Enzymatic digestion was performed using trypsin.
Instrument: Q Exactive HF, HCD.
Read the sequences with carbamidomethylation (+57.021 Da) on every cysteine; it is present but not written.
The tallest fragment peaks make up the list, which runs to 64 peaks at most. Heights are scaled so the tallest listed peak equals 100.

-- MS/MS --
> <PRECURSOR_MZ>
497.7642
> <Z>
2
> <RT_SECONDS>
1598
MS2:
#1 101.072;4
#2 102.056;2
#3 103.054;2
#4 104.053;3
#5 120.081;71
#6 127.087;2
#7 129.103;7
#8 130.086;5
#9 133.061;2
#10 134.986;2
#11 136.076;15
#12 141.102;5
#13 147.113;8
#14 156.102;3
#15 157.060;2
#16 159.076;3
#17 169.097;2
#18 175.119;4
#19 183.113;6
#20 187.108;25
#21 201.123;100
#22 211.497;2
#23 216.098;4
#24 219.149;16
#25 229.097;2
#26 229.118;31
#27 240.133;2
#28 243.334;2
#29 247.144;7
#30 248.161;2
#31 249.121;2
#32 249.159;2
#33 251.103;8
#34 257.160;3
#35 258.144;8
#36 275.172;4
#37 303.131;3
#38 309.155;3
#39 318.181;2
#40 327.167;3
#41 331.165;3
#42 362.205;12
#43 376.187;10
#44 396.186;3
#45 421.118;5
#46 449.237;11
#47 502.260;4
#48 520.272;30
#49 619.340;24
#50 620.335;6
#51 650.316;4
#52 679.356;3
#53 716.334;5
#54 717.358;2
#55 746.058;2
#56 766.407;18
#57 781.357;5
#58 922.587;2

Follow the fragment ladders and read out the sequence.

The precursor at m/z 497.7642, charge 2+, has a neutral mass of 993.514 Da.

From a start of water plus a proton (19.018), the y ions read from the C-terminal end:
y1 147.113: +128.095 = K
y2 275.172: +128.059 = Q
y3 362.205: +87.033 = S
y4 449.237: +87.032 = S
y5 520.272: +71.035 = A
y6 619.340: +99.068 = V
y7 766.407: +147.067 = F
From the final y ion to the whole peptide (MH+): 228.11 = a mass that would fit D + L/I, or E + V

b-ion ladder, read starting at the N-terminus, from a single proton (1.007):
b2 229.118: +228.111 = a mass that would fit D + L/I, or E + V, or M + P
b3 376.187: +147.069 = F

Putting the steps together: (228.111 Da)FVASSQK. This is not a full sequence.

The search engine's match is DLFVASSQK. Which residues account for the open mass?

228.111: DL, 228.111 by calculation
Peptide mass: 993.513 Da (calculated).

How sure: confident
Peak annotations:
a2	201.123
imm. F	120.081
b2	229.118
y5	520.272
y6	619.340
y7	766.407
internal FV-CO	219.149
y3	362.205
y4	449.237
b3	376.187
y1	147.113
y2-NH3	258.144
y1-H2O	129.103
internal FV	247.144
y1-NH3	130.086
y5-H2O	502.260
y2	275.172
imm. Q	101.072
internal SQ	216.098
internal AS	159.076
y2-H2O	257.160
internal SSQ	303.131
internal FVA	318.181